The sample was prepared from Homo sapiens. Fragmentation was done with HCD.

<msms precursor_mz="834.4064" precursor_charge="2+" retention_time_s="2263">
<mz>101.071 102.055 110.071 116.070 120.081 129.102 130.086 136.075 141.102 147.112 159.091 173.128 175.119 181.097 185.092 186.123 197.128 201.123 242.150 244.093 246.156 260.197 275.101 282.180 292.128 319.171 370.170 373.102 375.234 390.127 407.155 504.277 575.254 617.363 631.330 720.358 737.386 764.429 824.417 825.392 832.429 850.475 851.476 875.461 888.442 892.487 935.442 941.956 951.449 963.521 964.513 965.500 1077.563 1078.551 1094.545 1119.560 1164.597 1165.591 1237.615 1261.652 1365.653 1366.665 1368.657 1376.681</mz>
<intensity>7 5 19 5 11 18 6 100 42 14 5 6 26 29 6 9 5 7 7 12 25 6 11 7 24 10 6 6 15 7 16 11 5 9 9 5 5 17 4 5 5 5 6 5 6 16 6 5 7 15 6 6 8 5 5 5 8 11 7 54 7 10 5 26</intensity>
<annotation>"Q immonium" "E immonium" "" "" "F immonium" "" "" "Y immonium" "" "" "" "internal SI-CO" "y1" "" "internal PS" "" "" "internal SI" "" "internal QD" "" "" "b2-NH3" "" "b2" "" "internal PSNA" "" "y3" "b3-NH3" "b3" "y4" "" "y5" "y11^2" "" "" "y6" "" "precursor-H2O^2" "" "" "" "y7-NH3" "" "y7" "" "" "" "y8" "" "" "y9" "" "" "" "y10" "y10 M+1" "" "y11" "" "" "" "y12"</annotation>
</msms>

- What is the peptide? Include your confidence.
  YQDPSNAQFLESIR
Certainty: 99%

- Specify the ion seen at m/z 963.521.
  That peak, m/z 963.521, is y8: the last 8 residues (AQFLESIR), charge 1+.